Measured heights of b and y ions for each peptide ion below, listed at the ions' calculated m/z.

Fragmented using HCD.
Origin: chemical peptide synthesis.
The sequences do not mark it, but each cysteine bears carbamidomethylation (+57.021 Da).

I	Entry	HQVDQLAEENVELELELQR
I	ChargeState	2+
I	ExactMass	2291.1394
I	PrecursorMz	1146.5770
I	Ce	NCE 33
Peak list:
	[175.119,35] [y1+]
	[266.125,100] [b2+]
	[365.193,15] [b3+]
	[416.262,17] [y3+]
	[480.220,32] [b4+]
	[608.279,30] [b5+]
	[658.388,23] [y5+]
	[721.363,15] [b6+]
	[792.400,10] [b7+]
	[900.515,25] [y7+]
	[1029.557,21] [y8+]
	[1128.626,13] [y9+]
	[1242.669,27] [y10+]
	[1371.711,27] [y11+]
	[1500.754,25] [y12+]
	[1571.791,56] [y13+]
	[1684.875,13] [y14+]
	[1812.934,18] [y15+]
	[1927.961,15] [y16+]
$$$$

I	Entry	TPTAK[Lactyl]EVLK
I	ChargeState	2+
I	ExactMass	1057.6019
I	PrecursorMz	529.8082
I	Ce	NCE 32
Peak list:
	[147.113,69] [y1+]
	[199.108,49] [b2+]
	[260.197,19] [y2+]
	[300.155,16] [b3+]
	[344.716,2] [y5++]
	[350.679,1] [b6++]
	[359.265,24] [y3+]
	[371.193,4] [b4+]
	[380.234,1] [y6++]
	[400.213,3] [b7++]
	[430.758,4] [y7++]
	[479.284,100] [y8++]
	[488.308,6] [y4+]
	[571.309,4] [b5+]
	[688.424,29] [y5+]
	[700.351,5] [b6+]
	[759.461,40] [y6+]
	[799.420,7] [b7+]
	[860.509,52] [y7+]
	[912.504,1] [b8+]
	[957.562,8] [y8+]
$$$$

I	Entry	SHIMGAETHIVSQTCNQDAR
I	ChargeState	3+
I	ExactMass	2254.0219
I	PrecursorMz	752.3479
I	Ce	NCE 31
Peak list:
	[175.119,22] [y1+]
	[181.095,12] [y3++]
	[225.098,100] [b2+]
	[246.156,26] [y2+]
	[299.144,3] [b6++]
	[338.182,46] [b3+]
	[361.183,1] [y3+]
	[469.223,8] [b4+]
	[482.719,27] [b9++]
	[526.244,1] [b5+]
	[539.261,9] [b10++]
	[588.795,4] [b11++]
	[589.765,3] [y10++]
	[603.284,2] [y5+]
	[632.311,1] [b12++]
	[714.836,2] [y12++]
	[726.324,9] [b7+]
	[763.315,22] [y6+]
	[765.360,4] [y13++]
	[827.372,13] [b8+]
	[829.881,7] [y14++]
	[864.363,8] [y7+]
	[893.910,2] [y16++]
	[959.431,19] [y17++]
	[964.431,4] [b9+]
	[992.421,6] [y8+]
	[1005.444,2] [b18++]
	[1015.973,13] [y18++]
	[1077.515,1] [b10+]
	[1079.453,33] [y9+]
	[1176.583,1] [b11+]
	[1178.522,25] [y10+]
	[1291.606,11] [y11+]
	[1428.665,1] [y12+]
$$$$

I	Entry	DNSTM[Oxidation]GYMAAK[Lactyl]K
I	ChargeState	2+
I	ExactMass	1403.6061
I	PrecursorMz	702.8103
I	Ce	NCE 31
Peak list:
	[147.113,72] [y1+]
	[230.077,75] [b2+]
	[317.109,18] [b3+]
	[347.229,80] [y2+]
	[392.207,1] [y6++]
	[418.157,5] [b4+]
	[418.266,53] [y3+]
	[489.303,48] [y4+]
	[494.236,4] [y8++]
	[544.759,8] [y9++]
	[565.192,2] [b5+]
	[588.275,5] [y10++]
	[620.344,57] [y5+]
	[645.297,3] [y11++]
	[783.407,22] [y6+]
	[785.277,2] [b7+]
	[840.428,100] [y7+]
	[916.318,1] [b8+]
	[987.464,41] [y8+]
	[1058.392,1] [b10+]
	[1088.511,22] [y9+]
	[1175.543,8] [y10+]
	[1258.508,1] [b11+]
$$$$

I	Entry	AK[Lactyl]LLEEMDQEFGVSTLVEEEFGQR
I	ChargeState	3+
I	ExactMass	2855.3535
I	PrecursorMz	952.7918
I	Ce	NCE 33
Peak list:
	[175.119,55] [y1+]
	[272.160,74] [b2+]
	[360.199,26] [y3+]
	[385.245,71] [b3+]
	[498.329,20] [b4+]
	[507.267,47] [y4+]
	[636.310,27] [y5+]
	[756.414,13] [b6+]
	[765.353,55] [y6+]
	[887.454,16] [b7+]
	[894.395,100] [y7+]
	[993.464,95] [y8+]
	[1002.481,14] [b8+]
	[1106.548,35] [y9+]
	[1130.540,12] [b9+]
	[1207.595,31] [y10+]
	[1259.582,25] [b10+]
	[1294.627,47] [y11+]
	[1450.717,17] [y13+]
$$$$

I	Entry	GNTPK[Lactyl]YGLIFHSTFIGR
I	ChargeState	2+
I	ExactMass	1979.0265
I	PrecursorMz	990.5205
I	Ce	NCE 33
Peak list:
	[172.072,32] [b2+]
	[175.119,33] [y1+]
	[232.140,18] [y2+]
	[273.119,8] [b3+]
	[492.293,9] [y4+]
	[680.373,46] [y6+]
	[817.432,66] [y7+]
	[854.464,45] [y14++]
	[964.500,89] [y8+]
	[1077.584,54] [y9+]
	[1190.668,20] [y10+]
	[1247.690,100] [y11+]
	[1410.753,81] [y12+]
	[1610.869,17] [y13+]
	[1707.922,33] [y14+]
$$$$

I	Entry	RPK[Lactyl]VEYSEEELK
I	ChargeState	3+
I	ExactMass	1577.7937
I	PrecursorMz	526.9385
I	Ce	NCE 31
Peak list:
	[147.113,73] [y1+]
	[227.642,91] [b3++]
	[254.161,64] [b2+]
	[260.197,34] [y2+]
	[277.176,1] [b4++]
	[341.698,8] [b5++]
	[367.682,10] [y6++]
	[389.239,26] [y3+]
	[423.229,10] [b6++]
	[449.214,9] [y7++]
	[454.277,47] [b3+]
	[518.282,33] [y4+]
	[553.346,68] [b4+]
	[647.325,28] [y5+]
	[663.327,3] [y10++]
	[682.388,100] [b5+]
	[734.357,65] [y6+]
	[845.452,24] [b6+]
	[897.420,44] [y7+]
	[932.484,1] [b7+]
	[1026.463,9] [y8+]
	[1061.526,4] [b8+]
	[1125.531,1] [y9+]
	[1319.611,1] [b10+]
$$$$